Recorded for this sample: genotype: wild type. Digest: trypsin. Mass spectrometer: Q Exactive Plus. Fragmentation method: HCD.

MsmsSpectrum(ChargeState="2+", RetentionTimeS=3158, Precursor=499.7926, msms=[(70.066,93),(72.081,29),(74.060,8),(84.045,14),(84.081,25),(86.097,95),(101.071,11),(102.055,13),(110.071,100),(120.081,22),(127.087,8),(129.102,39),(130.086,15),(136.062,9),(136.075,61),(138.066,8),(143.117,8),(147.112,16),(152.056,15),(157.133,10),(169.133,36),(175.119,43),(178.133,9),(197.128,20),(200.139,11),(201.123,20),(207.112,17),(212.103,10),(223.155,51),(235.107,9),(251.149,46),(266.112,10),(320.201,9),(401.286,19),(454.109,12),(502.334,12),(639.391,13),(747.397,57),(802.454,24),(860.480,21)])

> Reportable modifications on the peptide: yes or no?
No, none to report.

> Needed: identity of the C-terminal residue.
R, arginine.

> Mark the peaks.
y(1) +R (175.119), y(3) +LI (401.286), y(4) +T (502.334), y(5) +H (639.391), y(5)++ (320.201), y(6) +Y (802.454), b(2) +PV (197.128), a(2) (169.133), P immonium (70.066), V immonium (72.081), T immonium (74.060), L/I immonium (86.097), H immonium (110.071), Y immonium (136.075)

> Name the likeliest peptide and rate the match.
1. PVYHTLIR (98%)

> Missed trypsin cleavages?
No missed cleavages.

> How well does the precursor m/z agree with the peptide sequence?
Compared with the calculated m/z (499.7927), the error amounts to -0.3 ppm.

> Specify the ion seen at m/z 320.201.
m/z 320.201 is due to y(5)++, that is, the last 5 residues (HTLIR), charge 2+.